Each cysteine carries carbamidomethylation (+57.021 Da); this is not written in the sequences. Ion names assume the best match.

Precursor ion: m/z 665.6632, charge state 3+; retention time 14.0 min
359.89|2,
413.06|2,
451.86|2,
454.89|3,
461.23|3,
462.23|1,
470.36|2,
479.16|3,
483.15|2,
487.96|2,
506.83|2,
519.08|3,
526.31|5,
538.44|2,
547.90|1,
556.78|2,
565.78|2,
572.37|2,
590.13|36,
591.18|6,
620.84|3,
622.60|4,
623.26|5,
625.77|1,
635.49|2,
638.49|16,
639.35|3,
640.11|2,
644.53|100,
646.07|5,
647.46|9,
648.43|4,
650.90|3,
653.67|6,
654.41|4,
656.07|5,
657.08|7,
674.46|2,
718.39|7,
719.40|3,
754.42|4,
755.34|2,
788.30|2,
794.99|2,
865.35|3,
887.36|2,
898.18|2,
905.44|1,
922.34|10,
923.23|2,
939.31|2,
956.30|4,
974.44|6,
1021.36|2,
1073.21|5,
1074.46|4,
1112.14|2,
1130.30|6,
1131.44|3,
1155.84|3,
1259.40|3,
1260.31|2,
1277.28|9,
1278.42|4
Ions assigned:
ion	m/z
y(5)	590.13
y(6)	718.39
y(7)	865.35
y(8)	922.34
y(9)	1021.36
y(14)²⁺	754.42
b(8)	887.36
b(9)	974.44
b(10)	1073.21
b(11)	1130.30
b(12)	1277.28
b(9)-H2O	956.30
y(5)+i	591.18
y(6)+i	719.40
y(8)+i	923.23
b(11)+i	1131.44
b(12)+i	1278.42
Candidate: ETTRPSNTSVGFKPNM(+15.99)GR (0.90)
PTMs: oxidation on M16 | Bonds covered: 7 of 17 | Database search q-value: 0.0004 | Organism: Trichococcus patagoniensis

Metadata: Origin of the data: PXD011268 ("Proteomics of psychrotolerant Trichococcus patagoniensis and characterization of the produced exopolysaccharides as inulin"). Organism of origin: Trichococcus patagoniensis. Experimental condition: strain: DSM 18806T; material: cells; treatment: growth at 30 °C; extract: French press lysate, in-gel tryptic digest; fraction: gel slice a. Proteolytic enzyme: trypsin. Fragmentation: CID; instrument: LTQ Orbitrap. Fragment m/z values are accurate only to about 0.5.